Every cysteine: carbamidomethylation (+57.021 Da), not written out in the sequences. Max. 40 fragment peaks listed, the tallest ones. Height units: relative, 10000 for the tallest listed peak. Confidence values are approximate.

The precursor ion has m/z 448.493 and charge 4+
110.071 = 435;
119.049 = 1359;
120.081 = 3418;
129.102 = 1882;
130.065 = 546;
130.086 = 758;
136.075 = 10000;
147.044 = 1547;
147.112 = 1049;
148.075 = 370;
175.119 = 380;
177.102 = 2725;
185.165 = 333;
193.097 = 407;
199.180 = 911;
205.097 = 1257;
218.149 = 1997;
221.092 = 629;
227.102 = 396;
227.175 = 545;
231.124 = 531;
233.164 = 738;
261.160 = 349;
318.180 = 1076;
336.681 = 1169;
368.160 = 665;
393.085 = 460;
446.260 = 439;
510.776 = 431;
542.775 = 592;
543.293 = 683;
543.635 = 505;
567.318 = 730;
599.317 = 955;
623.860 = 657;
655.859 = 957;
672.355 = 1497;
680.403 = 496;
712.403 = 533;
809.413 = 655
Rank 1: YGFLLLM(ox)KHPEVEAK
Reliability: 99%
Modified residues: oxidation on M7; Chemical formula: C84H131N19O22S; Cleavages seen: 10 of 14; Residues whose order the peaks leave open: Y1-G2, M7-K8, P10-E11, V12-E13
Peaks accounted for: Imm-H at 110.071, Imm-F at 120.081, y1-H2O at 129.102, y1-NH3 at 130.086, Imm-Y at 136.075, y1 at 147.112, internal GF-CO at 177.102, a2 at 193.097, internal LL-CO at 199.180, internal GF at 205.097, y2 at 218.149, b2 at 221.092, internal PE at 227.102, internal LL at 227.175, internal FL-CO at 233.164, internal FL at 261.160, internal GFL at 318.180, y6++ at 336.681, b3 at 368.160, y4 at 446.260, y9-CH4SO++ at 510.776, y9++ at 542.775, y10-CH4SO++ at 567.318, y10++ at 599.317, y11-CH4SO++ at 623.860, y11++ at 655.859, y6 at 672.355, y12-CH4SO++ at 680.403, y12++ at 712.403, y7 at 809.413

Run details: Sample from Homo sapiens. enzyme=trypsin. The experiment used HCD for fragmentation.